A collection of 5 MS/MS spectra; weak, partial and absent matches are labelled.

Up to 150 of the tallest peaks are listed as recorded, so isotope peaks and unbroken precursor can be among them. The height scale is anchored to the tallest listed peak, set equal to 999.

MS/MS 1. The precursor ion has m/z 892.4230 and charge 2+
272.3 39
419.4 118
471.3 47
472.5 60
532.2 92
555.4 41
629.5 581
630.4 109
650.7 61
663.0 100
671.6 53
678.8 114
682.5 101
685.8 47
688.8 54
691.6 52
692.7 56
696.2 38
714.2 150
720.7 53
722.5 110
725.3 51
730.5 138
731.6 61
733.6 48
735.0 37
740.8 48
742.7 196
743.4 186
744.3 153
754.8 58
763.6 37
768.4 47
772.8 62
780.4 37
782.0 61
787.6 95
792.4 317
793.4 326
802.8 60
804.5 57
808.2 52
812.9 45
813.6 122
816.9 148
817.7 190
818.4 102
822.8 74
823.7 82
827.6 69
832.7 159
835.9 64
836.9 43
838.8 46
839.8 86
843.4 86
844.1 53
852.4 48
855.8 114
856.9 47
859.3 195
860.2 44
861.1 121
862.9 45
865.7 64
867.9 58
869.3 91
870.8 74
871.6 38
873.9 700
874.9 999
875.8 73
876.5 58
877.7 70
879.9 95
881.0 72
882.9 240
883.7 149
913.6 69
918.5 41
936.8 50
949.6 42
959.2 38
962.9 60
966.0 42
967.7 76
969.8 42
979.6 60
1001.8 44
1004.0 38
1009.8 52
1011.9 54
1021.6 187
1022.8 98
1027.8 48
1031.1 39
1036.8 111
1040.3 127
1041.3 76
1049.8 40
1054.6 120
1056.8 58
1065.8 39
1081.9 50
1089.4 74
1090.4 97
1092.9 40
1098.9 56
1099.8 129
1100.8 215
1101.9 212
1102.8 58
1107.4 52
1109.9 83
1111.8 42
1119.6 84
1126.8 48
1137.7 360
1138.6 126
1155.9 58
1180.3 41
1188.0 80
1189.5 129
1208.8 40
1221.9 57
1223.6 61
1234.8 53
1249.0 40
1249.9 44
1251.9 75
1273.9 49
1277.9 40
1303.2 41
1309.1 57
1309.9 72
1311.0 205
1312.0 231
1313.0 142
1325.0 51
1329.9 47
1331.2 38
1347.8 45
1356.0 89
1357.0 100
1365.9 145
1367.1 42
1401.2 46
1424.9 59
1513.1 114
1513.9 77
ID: none found

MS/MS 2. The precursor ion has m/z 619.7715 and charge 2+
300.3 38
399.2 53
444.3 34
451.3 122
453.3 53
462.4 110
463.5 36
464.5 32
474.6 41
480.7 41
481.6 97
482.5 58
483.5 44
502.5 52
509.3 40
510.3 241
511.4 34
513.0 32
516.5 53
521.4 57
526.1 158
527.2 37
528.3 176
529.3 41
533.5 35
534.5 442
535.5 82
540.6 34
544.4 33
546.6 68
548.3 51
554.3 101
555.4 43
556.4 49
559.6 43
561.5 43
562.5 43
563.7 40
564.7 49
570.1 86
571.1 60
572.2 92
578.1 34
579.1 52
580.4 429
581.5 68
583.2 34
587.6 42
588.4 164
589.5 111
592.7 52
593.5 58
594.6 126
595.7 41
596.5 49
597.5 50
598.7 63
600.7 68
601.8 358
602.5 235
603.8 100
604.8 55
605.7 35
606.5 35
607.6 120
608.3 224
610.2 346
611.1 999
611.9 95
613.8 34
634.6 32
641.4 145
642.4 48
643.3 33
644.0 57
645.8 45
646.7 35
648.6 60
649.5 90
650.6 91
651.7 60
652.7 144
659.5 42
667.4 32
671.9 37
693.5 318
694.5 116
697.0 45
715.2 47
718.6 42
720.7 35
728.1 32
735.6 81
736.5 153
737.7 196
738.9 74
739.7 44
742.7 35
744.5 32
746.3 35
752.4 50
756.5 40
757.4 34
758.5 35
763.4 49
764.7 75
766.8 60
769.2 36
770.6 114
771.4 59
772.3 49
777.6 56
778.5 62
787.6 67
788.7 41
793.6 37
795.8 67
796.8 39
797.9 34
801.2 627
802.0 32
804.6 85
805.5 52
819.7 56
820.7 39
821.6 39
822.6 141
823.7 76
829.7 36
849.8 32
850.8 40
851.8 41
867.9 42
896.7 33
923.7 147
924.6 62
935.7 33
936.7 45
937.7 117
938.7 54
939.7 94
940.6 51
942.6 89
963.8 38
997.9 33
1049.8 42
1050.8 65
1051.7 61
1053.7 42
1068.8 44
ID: EWTELEM(ox)ER
ID confidence: 0.85
Runners-up: none in contention
Precursor mass error: -0.0 ppm; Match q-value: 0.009; Order taken from the database: E1-W2, M7-R9
Assignments: 451.3: y3, 462.4: y7++, 528.3: b4-H2O, 529.3: b4-H2O isotope, 580.4: y4, 581.5: y4 isotope, 611.1: p-H2O++, 641.4: b5-H2O, 642.4: b5-H2O isotope, 659.5: b5, 693.5: y5, 694.5: y5 isotope, 770.6: b6-H2O, 771.4: b6-H2O isotope, 822.6: y6, 823.7: y6 isotope, 923.7: y7, 924.6: y7 isotope

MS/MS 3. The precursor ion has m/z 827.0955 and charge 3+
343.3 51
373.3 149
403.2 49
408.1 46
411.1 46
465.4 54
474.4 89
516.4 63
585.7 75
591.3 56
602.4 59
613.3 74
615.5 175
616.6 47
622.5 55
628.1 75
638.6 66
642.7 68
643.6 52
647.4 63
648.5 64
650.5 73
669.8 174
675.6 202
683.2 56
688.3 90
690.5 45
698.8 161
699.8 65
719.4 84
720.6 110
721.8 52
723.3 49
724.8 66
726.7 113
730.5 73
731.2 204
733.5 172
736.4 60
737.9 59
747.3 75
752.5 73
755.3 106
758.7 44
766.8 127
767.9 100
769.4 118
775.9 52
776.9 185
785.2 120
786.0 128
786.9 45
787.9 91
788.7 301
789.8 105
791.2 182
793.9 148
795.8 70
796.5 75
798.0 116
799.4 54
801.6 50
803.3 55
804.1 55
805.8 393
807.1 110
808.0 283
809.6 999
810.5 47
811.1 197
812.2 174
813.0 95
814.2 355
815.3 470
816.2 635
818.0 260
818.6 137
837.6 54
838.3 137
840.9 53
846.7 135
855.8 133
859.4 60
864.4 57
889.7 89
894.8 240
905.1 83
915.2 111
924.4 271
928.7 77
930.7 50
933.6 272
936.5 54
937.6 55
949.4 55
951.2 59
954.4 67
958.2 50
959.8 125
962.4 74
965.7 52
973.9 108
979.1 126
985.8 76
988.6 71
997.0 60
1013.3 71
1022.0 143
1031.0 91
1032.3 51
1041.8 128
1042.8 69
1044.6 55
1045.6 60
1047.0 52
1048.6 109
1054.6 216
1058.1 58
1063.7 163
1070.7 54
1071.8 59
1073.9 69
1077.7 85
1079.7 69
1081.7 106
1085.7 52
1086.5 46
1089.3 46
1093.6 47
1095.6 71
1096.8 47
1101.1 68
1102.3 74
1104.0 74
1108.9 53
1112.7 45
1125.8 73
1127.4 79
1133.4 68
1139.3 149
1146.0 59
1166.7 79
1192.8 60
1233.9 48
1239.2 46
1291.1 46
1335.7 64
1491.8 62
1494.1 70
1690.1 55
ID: WSELVSLLLTSSEM(ox)VLSNTPEK
ID confidence: 0.55
Runners-up: none in contention
Assignments: 373.3: y3, 403.2: b3, 474.4: y4, 516.4: b4, 615.5: b5 or b11++, 669.8: y12++, 675.6: y6, 776.9: y14++, 788.7: y7, 789.8: y7 isotope, 815.3: b7, 846.7: b15++, 889.7: y16++, 928.7: b8, 973.9: y18-H2O++, 1041.8: b9, 1042.8: b9 isotope

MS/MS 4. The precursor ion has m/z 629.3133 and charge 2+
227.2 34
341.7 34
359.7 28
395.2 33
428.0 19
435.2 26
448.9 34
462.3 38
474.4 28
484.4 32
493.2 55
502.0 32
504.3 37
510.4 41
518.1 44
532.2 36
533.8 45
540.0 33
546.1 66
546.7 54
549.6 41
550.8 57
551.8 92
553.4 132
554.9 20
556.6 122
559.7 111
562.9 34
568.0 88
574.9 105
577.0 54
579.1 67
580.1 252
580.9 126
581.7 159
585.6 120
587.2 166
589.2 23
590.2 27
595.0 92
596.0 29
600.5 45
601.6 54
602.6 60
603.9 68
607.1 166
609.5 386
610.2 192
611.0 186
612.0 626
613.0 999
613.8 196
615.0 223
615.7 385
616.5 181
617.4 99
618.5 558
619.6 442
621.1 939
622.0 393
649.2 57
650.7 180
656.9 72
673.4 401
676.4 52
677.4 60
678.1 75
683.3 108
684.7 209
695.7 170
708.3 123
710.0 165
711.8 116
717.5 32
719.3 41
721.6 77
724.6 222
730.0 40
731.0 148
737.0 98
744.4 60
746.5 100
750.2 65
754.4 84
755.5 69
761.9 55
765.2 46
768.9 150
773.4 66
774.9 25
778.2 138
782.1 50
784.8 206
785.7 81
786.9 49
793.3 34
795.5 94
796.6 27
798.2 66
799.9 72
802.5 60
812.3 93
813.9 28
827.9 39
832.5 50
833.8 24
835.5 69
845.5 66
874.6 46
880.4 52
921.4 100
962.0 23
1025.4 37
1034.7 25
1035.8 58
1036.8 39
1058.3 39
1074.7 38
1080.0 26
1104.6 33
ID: not identified

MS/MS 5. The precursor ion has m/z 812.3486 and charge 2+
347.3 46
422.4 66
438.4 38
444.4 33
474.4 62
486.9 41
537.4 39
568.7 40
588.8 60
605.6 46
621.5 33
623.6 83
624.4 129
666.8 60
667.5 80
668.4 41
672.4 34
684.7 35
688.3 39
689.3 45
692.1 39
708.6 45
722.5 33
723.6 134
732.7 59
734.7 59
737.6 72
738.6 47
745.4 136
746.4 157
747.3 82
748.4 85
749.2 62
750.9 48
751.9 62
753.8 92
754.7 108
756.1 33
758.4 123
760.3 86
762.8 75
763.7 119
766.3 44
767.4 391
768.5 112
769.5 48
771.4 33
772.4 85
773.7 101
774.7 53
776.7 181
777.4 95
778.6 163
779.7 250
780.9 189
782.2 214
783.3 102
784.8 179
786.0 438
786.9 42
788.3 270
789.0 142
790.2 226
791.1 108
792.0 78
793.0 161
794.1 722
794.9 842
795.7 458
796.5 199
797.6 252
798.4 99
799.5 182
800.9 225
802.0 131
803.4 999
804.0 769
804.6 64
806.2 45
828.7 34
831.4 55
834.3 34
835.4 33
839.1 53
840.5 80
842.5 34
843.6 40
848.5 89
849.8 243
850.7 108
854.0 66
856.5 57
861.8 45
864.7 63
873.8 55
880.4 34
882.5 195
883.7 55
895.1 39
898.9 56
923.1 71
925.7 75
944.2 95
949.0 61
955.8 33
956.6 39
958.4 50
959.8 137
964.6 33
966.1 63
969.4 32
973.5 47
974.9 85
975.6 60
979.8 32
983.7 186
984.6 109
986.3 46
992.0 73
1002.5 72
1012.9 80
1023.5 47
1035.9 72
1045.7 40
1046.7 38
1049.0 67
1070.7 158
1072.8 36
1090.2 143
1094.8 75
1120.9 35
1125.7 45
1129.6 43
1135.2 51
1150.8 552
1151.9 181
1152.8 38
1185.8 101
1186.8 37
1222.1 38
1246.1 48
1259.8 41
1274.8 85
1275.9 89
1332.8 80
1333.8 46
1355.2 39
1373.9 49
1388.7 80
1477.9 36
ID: QYM(ox)DSTDGSYIEAK
ID confidence: 0.75
Runners-up: none in contention
Assignments: 347.3: y3, 623.6: y5, 624.4: b5-NH3, 748.4: y13++, 767.4: y7, 768.5: y7 isotope, 803.4: p-H2O++, 882.5: y8, 883.7: y8 isotope, 983.7: y9, 984.6: y9 isotope, 1070.7: y10, 1185.8: y11, 1186.8: y11 isotope, 1332.8: y12, 1333.8: y12 isotope

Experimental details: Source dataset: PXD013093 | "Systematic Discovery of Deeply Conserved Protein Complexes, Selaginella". The sample originates from Selaginella moellendorffii. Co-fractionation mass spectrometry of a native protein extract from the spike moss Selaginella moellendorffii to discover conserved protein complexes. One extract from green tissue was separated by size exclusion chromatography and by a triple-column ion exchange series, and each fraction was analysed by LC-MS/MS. Digest: trypsin. Instrument used: Orbitrap Fusion Lumos. Fragment tolerance: 0.5 m/z.